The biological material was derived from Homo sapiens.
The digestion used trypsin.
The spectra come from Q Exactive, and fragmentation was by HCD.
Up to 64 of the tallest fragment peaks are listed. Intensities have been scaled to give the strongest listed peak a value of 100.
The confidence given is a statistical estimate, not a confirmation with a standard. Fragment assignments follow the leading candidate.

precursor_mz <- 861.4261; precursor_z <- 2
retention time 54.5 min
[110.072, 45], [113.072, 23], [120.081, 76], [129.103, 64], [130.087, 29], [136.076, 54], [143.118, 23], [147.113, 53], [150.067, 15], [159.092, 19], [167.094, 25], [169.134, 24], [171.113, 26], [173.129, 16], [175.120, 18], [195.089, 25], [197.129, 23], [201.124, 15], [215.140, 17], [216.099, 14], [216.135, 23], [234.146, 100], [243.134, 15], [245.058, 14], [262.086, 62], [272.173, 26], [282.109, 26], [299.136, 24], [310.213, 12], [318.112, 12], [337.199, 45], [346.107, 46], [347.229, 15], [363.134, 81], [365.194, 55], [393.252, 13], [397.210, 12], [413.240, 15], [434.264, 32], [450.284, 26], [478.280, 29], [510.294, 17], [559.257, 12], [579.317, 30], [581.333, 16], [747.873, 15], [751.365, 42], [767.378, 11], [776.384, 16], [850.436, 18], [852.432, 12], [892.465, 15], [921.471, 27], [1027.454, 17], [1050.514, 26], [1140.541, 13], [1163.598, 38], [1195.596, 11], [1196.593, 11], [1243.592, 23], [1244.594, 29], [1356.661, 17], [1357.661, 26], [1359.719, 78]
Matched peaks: y1 +K = 147.11; y3 +FV = 393.25; y5 +GE = 579.32; y7 +GD = 751.37; y8 +V = 850.44; y9 +A = 921.47; y10 +E = 1050.51; y11 +L = 1163.60; y13 +PV = 1359.72; b2 +[Carbamidomethyl]-M[Oxidation]G = 262.09; b3 +T = 363.13; b5 +PV = 559.26; y1-H2O = 129.10; y1-NH3 = 130.09; b3-CH4SO = 299.14; internal PVL = 310.21; internal VLEA = 413.24; internal PVLEA = 510.29; immonium F = 120.08
Candidate sequences:
#1 [Carbamidomethyl]-M[Oxidation]GTPVLEAVGDGEFVK [0.75]